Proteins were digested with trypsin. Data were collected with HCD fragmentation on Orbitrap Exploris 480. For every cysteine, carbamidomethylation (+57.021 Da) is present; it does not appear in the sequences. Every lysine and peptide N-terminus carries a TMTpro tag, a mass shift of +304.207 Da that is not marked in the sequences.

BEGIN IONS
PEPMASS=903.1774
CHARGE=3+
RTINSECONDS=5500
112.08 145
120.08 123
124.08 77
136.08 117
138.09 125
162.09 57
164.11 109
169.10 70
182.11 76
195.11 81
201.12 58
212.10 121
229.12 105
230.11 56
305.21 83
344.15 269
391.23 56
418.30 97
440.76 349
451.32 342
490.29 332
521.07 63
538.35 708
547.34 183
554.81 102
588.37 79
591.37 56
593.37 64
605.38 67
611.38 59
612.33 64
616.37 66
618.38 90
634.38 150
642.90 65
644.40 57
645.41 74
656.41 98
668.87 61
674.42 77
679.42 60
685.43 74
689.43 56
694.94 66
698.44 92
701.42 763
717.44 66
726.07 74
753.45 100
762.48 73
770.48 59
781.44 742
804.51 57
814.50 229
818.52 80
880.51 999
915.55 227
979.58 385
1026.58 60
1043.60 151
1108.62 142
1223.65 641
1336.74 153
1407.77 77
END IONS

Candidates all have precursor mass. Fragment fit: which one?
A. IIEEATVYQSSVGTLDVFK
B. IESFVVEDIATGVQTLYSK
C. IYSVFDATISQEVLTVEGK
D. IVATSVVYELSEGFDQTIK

IESFVVEDIATGVQTLYSK, choice B. Matches among the b and y ions: 2 for A, 16 for B, 2 for C and 2 for D.

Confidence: 99%
Annotation: 120.08 immonium F | 136.08 immonium Y | 201.12 VE-CO internal | 212.10 QT-H2O internal | 229.12 VE internal | 230.11 QT internal | 305.21 intact tag | 344.15 VED internal | 418.30 b1+ | 451.32 y1+ | 538.35 y2+ | 547.34 b2+ | 616.37 b3-H2O+ | 634.38 b3+ | 701.42 y3+ | 753.45 a4+ | 781.44 b4+ | 814.50 y4+ | 880.51 b5+ | 915.55 y5+ | 979.58 b6+ | 1026.58 y6-NH3+ | 1043.60 y6+ | 1108.62 b7+ | 1223.65 b8+ | 1336.74 b9+ | 1407.77 b10+